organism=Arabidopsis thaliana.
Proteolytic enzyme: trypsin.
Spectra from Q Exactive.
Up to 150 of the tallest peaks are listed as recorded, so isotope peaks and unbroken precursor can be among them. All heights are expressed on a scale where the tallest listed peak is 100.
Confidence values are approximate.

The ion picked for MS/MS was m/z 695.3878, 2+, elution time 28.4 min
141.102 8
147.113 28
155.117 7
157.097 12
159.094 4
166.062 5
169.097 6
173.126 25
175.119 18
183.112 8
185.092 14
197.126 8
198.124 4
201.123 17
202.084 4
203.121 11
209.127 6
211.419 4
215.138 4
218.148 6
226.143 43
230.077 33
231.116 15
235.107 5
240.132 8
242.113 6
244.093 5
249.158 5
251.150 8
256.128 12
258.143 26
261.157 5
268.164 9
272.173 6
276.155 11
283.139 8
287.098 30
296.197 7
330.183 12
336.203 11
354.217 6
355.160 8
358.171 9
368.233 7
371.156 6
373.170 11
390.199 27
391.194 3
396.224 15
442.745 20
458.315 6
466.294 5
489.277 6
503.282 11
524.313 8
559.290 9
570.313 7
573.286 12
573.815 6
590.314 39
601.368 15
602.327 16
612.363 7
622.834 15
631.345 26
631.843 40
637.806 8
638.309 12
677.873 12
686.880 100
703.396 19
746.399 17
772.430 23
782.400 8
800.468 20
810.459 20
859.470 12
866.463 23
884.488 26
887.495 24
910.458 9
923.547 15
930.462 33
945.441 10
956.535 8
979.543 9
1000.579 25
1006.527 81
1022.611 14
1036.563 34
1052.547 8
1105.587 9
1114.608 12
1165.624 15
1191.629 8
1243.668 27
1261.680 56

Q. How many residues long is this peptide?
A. 12 residues.

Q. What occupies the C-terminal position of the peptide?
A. That is lysine (K).

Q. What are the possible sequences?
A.
  KPQGLYISLNEK (0.99)

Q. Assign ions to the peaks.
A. 147.113 = y(1), 209.127 = b(2)-NH3, 258.143 = y(2)-H2O, 276.155 = y(2), 283.139 = int. PQG, 336.203 = b(3)-H2O, 354.217 = b(3), 373.170 = y(3)-NH3, 390.199 = y(3), 396.224 = int. PQGL, 503.282 = y(4), 524.313 = b(5), 559.290 = int. PQGLY, 573.286 = y(5)-NH3, 573.815 = y(10)-H2O^2+, 590.314 = y(5), 622.834 = y(11)-NH3^2+, 631.345 = y(11)^2+, 631.843 = y(11)^2+ isotope, 686.880 = prec-NH3^2+, 703.396 = y(6), 800.468 = b(7), 866.463 = y(7), 887.495 = b(8), 979.543 = y(8), 1000.579 = b(9), 1036.563 = y(9), 1114.608 = b(10), 1243.668 = b(11), 1261.680 = y(11)

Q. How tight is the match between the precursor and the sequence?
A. Theoretical m/z 695.3905; mass error -3.8 ppm.

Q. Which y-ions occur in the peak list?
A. y1, y2, y3, y4, y5, y6, y7, y8, y9 and y11.

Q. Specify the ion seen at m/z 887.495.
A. m/z 887.495: b(8), the first 8 residues (KPQGLYIS), charge 1+.

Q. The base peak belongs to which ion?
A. The annotation at m/z 686.880 is prec-NH3^2+, which stands for the whole peptide after loss of ammonia.